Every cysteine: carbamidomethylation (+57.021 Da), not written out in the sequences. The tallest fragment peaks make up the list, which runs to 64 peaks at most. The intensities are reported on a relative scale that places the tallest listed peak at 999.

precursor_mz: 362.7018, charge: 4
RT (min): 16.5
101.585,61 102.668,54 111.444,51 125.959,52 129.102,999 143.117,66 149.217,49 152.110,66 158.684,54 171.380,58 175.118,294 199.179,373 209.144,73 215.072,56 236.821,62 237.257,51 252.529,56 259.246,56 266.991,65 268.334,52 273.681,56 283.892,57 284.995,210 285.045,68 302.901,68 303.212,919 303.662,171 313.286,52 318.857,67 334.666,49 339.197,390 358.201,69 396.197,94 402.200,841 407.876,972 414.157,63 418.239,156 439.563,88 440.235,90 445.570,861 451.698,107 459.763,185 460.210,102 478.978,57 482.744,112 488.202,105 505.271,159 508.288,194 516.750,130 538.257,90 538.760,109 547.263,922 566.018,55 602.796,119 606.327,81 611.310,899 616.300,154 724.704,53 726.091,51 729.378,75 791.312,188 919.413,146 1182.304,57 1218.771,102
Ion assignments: 175.118 -> y1+ +R; 303.212 -> y2+ +K; 152.110 -> y2++; 418.239 -> y3+ +D; 505.271 -> y4+ +S; 303.662 -> y5++ +T; 482.744 -> y8++ +RSD; 547.263 -> y9++ +E; 611.310 -> y10++ +K; 407.876 -> y10+++; 445.570 -> y11+++ +L; 538.257 -> y9-H2O++; 602.796 -> y10-NH3++; 199.179 -> a2+; 358.201 -> p-H2O++++; 460.210 -> int(RSDT); 538.760 -> y9-H2O++ isotope
Candidate peptides: {"LLKERSDTSDKR": "confident"}
PTMs: none | Elemental formula: C59H106N20O22 | Monoisotopic mass: 1446.7791 Da | Precursor error: -0.7 ppm | Backbone bonds with an ion: 9 of 11 | Species: Homo sapiens | Residues whose order the peaks leave open: R5-D7

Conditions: The sample was obtained from Homo sapiens. Spectra were acquired by HCD fragmentation.